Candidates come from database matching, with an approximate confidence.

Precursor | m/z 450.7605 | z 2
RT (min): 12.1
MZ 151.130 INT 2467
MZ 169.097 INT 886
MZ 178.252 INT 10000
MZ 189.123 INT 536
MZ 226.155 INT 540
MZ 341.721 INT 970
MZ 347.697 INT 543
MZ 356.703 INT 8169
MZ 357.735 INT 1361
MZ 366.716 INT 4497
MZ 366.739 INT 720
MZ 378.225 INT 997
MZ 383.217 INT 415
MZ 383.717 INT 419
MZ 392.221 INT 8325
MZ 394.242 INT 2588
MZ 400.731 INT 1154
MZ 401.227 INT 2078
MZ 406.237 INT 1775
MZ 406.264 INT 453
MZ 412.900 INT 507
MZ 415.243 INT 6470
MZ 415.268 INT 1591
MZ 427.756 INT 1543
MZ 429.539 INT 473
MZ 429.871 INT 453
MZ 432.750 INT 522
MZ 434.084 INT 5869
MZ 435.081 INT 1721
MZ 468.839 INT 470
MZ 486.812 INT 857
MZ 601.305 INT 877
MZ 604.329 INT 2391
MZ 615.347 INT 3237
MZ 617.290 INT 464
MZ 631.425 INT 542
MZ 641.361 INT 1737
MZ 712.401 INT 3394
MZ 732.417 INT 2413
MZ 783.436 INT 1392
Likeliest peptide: APKKSEAAV - 0.99
Modifications: none
Precursor error: -1.3 ppm
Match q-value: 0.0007
Order not fixed by the main ion series: K4-E6
Explained peaks: [(169.097, "b(2)"), (189.123, "y(2)"), (226.155, "internal PK"), (347.697, "b(7)-H2O^2+"), (356.703, "b(7)^2+"), (366.716, "y(7)^2+"), (383.217, "b(8)-H2O^2+"), (392.221, "b(8)^2+"), (406.237, "y(8)-H2O^2+"), (415.243, "y(8)^2+"), (604.329, "y(6)"), (641.361, "b(6)"), (712.401, "b(7)"), (732.417, "y(7)"), (783.436, "b(8)")]

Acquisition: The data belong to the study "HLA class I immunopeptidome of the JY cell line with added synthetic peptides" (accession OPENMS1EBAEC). Sample species: Homo sapiens. Experimental condition: strain: JY cell line. Was there a digestion step? No, the peptides were measured without protease treatment. The experiment used CID for fragmentation.